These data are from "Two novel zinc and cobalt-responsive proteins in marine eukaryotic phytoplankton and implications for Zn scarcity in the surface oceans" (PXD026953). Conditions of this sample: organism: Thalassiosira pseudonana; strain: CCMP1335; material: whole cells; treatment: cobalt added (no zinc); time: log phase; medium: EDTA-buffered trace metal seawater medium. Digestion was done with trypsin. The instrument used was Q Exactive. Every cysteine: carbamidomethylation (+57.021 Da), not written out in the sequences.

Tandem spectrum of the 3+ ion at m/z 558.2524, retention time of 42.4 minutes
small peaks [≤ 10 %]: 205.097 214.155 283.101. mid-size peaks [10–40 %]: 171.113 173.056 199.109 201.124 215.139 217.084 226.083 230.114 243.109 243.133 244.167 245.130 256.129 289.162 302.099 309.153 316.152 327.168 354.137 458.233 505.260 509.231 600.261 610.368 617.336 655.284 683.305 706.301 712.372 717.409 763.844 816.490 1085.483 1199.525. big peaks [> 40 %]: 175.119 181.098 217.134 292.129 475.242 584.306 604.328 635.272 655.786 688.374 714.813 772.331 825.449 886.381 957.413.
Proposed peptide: FPTQNQANHCWNR
Reliability: firm
Modified residues: only the fixed ones
Elemental formula: C71H101N25O21S
Theoretical neutral mass: 1671.7325 Da
Error: +1.7 ppm
Share of listed intensity explained: 37%
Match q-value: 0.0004
Measured neutral mass: 1671.735 Da
Order not shown by the fragments: T3-Q4, N5-Q6
Fragment ions: y(1) = 175.12, a(2) = 217.13, b(2) = 245.13, y(2) = 289.16, int. PTQ = 327.17, y(3) = 475.24, y(12)+++ = 509.23, y(9)++ = 600.26, y(4) = 635.27, y(11)-NH3++ = 706.30, y(11)++ = 714.81, y(5) = 772.33, y(6) = 886.38, y(7) = 957.41, y(9) = 1199.53